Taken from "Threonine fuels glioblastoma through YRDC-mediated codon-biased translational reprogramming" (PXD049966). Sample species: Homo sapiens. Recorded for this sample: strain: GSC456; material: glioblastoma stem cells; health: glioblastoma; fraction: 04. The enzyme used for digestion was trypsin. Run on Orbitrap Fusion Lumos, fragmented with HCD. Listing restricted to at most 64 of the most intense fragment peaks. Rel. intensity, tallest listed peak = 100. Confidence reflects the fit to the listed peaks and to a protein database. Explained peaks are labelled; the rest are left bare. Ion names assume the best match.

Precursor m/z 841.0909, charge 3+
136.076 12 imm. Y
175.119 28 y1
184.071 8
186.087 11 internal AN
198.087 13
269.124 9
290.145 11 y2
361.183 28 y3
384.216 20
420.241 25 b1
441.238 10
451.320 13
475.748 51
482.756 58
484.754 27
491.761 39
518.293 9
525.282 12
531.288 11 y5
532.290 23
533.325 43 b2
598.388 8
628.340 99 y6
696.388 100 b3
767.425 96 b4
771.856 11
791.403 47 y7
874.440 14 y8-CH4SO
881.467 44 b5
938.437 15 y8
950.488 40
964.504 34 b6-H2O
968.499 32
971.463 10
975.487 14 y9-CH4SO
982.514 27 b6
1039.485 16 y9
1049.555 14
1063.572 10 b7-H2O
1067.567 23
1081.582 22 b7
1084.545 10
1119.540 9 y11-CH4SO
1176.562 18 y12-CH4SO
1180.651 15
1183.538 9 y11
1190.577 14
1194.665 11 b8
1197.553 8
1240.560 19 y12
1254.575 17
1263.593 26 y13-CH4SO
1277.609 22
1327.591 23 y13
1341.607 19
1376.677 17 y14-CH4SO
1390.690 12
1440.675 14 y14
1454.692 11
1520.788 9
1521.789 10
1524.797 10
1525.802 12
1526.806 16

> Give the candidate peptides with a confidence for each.
(tmtpro)-DLYANTVLSGGSTM(ox)YPGIADR
Reliability: very strong, 99%

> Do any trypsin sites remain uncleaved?
Missed sites: 0.